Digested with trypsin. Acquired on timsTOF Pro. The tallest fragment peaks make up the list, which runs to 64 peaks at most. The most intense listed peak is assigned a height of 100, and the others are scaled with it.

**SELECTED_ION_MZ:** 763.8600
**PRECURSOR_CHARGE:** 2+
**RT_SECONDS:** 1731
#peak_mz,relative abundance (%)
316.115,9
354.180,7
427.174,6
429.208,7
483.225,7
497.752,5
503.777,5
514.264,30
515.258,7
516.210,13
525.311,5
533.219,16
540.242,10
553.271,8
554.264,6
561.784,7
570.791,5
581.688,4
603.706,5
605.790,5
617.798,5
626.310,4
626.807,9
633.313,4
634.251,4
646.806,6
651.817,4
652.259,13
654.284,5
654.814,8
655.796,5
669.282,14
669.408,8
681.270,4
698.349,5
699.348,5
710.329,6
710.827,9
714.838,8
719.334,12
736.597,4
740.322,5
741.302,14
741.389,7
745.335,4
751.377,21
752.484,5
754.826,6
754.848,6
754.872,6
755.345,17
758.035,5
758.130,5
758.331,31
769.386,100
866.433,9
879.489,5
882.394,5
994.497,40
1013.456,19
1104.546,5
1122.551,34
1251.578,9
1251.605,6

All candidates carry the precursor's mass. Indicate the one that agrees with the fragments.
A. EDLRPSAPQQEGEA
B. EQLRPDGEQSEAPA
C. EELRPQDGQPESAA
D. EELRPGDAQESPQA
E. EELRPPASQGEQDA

EDLRPSAPQQEGEA, choice A.

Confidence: near certain, 99%
Ions assigned:
  316.115 internal EGE
  354.180 internal PQQ
  483.225 internal PQQE
  497.752 b9 2+
  514.264 b4
  533.219 y5
  540.242 internal PQQEG
  553.271 b10-NH3 2+
  561.784 b10 2+
  617.798 b11-NH3 2+
  626.310 b11 2+
  633.313 y12-NH3 2+
  654.814 b12 2+
  669.282 internal PQQEGE
  698.349 b6
  699.348 y13 2+
  710.329 b13-H2O 2+
  710.827 b13-NH3 2+
  719.334 b13 2+
  740.322 y7-H2O
  741.302 y7-NH3
  741.389 a7
  751.377 b7-H2O
  754.848 prec-H2O 2+
  755.345 prec-NH3 2+
  758.331 y7
  769.386 b7
  866.433 b8
  994.497 b9
  1013.456 y10
  1104.546 b10-H2O
  1122.551 b10
  1251.605 b11